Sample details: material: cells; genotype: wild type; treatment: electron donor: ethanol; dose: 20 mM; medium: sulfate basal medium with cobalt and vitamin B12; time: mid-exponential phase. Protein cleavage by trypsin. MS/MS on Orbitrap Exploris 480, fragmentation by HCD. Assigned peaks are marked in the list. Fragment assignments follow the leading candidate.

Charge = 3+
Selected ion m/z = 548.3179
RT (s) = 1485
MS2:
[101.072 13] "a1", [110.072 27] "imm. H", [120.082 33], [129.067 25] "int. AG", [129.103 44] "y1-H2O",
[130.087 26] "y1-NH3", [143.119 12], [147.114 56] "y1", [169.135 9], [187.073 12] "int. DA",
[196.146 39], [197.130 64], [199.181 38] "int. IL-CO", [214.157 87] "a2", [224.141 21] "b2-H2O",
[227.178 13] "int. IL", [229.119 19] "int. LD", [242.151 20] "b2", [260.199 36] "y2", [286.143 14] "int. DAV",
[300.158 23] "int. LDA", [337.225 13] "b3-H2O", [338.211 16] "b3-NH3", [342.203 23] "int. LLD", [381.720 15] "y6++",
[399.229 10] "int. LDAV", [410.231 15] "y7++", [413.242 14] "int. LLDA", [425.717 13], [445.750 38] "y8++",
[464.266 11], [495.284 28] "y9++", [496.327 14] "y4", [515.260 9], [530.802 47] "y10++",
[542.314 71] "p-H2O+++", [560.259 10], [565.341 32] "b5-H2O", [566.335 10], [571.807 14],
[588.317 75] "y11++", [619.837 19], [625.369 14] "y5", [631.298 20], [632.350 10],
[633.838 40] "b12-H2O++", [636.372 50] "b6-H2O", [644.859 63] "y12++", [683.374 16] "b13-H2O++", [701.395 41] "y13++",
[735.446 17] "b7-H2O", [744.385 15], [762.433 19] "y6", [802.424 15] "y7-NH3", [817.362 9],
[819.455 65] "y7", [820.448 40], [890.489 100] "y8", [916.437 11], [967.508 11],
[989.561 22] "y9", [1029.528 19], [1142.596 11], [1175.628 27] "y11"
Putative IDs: {"QILLDAVAGHEHVLK": "99%"}
Calculated mass: 1641.9202 Da; Share of listed intensity explained: 78%; Source protein: Mechanosensitive ion channel protein (C3Y92_12630, A0A4P6HLZ3); Residues the ladder does not order: Q1-I2, H12-V13